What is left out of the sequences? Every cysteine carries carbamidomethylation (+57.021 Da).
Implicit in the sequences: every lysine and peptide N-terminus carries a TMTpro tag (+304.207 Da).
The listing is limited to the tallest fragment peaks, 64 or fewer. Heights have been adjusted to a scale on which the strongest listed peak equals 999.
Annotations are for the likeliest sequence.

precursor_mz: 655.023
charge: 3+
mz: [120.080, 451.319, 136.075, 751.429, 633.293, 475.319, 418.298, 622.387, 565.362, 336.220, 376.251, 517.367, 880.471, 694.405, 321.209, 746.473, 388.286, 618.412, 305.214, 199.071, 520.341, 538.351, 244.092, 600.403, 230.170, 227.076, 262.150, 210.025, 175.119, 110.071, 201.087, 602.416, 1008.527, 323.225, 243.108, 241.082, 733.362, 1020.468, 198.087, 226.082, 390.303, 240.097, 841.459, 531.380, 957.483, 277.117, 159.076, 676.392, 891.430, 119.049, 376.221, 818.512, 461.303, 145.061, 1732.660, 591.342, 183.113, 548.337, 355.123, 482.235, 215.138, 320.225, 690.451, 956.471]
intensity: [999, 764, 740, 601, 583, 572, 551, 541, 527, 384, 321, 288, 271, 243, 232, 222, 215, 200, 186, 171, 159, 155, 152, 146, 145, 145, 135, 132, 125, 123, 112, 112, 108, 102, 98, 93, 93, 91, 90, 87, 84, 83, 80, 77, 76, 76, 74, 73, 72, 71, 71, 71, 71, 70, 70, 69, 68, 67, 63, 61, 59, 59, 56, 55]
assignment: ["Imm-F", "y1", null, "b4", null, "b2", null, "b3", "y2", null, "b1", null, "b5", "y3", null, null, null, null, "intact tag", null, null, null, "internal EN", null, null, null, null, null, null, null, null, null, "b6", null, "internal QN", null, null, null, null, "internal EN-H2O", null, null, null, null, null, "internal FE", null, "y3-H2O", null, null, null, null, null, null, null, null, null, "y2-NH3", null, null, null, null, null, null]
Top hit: AVFEEQNFENK
How sure: 0.90
PTMs: only the fixed ones
Formula: C76[13C]14H137N17[15N]4O27
Matched intensity: 45%
Cleavages seen: 9 of 10
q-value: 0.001
Precursor neutral mass: 1962.047 Da

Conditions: Enzyme: trypsin. The instrument in this experiment was Orbitrap Exploris 480. Processing: isotope clusters collapsed and converted to charge 1; other peaks left as measured.